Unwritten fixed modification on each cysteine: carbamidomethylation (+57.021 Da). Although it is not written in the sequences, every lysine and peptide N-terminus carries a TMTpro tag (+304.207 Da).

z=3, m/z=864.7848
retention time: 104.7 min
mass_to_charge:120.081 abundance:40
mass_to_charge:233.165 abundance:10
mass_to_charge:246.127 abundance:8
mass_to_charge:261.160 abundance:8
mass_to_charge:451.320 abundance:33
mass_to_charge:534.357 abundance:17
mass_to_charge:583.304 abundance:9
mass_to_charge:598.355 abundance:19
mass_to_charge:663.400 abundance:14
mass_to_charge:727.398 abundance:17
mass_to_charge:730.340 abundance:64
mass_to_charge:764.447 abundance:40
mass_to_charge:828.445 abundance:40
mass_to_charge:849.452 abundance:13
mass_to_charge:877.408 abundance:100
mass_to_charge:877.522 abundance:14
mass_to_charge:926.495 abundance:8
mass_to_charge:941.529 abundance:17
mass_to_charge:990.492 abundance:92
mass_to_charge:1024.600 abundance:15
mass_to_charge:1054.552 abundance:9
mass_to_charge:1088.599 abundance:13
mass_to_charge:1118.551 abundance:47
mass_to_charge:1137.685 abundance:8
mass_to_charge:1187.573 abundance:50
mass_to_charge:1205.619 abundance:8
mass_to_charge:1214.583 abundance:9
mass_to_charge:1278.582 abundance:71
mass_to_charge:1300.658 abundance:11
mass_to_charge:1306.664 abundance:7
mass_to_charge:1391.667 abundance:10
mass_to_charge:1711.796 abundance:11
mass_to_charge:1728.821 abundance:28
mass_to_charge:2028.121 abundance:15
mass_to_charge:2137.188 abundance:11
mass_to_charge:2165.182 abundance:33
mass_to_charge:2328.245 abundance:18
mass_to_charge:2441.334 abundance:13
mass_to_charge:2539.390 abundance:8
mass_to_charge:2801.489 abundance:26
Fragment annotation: 451.320 (y(1)); 598.355 (y(2)); 727.398 (y(3)); 828.445 (y(4)); 941.529 (y(5)); 1088.599 (y(6)); 583.304 (b(2)); 730.340 (b(3)); 877.408 (b(4)); 990.492 (b(5)); 1118.551 (b(6)); 1278.582 (b(7)); 1391.667 (b(8)); 534.357 (y(2)-64); 663.400 (y(3)-64); 764.447 (y(4)-64); 1024.600 (y(6)-64); 1137.685 (y(7)-64); 926.495 (b(5)-64); 1054.552 (b(6)-64); 1214.583 (b(7)-64); 233.165 (internal FL-28); 261.160 (internal FL); 120.081 (immonium F)
Putative IDs:
1. DYM[Oxidation]FLQCILFITEM[Oxidation]K, 99%
Modified residues: oxidation on M3 and oxidation on M14
Elemental formula: C106[13C]14H188N20[15N]4O32S3
Precursor error: -0.3 ppm
Cleavages seen: 13 of 14
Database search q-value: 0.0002
Protein match: Serine/threonine-protein phosphatase 2A activator (Ptpa, A0ABK0L0P6)
Neutral mass: 2591.333 Da

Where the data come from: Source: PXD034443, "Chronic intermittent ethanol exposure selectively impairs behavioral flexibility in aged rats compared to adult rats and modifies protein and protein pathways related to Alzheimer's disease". Organism of origin: Rattus norvegicus. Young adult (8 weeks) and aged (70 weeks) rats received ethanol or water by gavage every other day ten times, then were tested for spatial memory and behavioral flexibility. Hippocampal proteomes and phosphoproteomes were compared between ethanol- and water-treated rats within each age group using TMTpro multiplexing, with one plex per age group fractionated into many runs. Sample conditions: material: hippocampus; time: young adult (8 weeks old at start); tmt mix: ethanol gavage and water gavage rats; fraction: 16. The protease here was trypsin. Which instrument? Q Exactive HF.